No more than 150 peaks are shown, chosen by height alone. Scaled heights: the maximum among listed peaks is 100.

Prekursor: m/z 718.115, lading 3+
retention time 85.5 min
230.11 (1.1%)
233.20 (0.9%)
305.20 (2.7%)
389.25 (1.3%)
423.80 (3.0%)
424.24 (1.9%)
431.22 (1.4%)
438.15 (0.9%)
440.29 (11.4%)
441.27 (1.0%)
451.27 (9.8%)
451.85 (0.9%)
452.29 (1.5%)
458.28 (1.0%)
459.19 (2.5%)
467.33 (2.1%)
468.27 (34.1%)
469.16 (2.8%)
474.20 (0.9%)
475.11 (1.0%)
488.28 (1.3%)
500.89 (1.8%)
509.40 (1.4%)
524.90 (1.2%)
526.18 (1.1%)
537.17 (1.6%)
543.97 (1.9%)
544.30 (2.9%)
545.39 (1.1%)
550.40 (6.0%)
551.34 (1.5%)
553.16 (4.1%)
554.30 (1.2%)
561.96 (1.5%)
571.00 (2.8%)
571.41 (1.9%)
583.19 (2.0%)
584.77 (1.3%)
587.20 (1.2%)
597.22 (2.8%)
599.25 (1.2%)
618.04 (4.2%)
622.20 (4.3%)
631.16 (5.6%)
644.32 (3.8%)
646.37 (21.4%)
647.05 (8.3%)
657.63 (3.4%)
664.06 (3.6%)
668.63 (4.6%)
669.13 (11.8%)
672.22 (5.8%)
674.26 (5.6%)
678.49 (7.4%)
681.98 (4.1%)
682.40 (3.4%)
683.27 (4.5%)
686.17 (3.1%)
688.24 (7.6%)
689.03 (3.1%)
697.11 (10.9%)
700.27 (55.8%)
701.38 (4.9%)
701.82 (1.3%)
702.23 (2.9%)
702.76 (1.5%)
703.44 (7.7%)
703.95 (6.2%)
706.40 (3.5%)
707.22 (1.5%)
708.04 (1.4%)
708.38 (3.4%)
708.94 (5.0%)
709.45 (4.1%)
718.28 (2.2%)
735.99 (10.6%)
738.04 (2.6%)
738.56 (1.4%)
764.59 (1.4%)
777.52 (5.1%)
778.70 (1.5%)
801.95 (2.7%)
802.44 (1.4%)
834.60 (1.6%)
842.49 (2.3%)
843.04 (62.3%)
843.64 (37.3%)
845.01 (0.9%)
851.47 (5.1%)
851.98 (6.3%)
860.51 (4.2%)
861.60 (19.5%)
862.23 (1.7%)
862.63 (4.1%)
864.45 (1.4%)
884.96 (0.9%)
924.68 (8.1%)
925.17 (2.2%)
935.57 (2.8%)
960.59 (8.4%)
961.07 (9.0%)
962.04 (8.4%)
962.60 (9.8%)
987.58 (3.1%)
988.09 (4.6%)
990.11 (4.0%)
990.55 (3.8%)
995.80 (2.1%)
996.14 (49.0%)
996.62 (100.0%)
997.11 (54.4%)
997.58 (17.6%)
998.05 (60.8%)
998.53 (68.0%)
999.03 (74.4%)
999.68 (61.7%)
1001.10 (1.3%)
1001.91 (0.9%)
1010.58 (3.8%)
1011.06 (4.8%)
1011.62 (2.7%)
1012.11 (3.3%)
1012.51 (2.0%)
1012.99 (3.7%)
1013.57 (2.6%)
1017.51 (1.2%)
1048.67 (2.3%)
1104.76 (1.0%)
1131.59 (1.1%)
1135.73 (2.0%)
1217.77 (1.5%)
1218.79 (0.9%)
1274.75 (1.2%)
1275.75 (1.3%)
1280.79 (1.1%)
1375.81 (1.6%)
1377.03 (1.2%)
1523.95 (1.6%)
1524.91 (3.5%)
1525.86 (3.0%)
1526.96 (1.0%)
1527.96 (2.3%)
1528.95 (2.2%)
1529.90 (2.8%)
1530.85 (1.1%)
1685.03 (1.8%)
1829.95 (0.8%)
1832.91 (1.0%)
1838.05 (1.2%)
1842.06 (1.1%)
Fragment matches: a1 at 440.29, y1 at 451.27, b1 at 468.27, b1 isotope at 469.16, y2 at 550.40, y2 isotope at 551.34, b9 2+ or y3-NH3 at 646.37, b3 at 678.49, y11 2+ at 738.04, b4 at 777.52, b4 isotope at 778.70, b12 2+ at 801.95, y13 2+ at 843.04, b13 2+ at 851.47, y5 at 861.60, b6 at 935.57, b7 at 1048.67
First choice: [+304.2071]-YPLVSALSRPTIVK[+304.2071] (99%)
Mods: a TMTpro tag on the N-terminus and a TMTpro tag on K14
Theoretical neutral mass: 2151.3277 Da
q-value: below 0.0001
Residues the ladder does not order: P2-L3, S5-A6, S8-R9, P10-I12

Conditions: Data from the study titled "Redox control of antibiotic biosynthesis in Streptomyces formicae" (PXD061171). Sample organism: Streptomyces formicae. Sample details: material: whole-cell biomass; medium: SFM agar; time: 5 days growth. Digest: trypsin. Spectra were recorded on Orbitrap Eclipse using CID fragmentation. Fragments were measured at unit resolution, so match them within 0.5 m/z.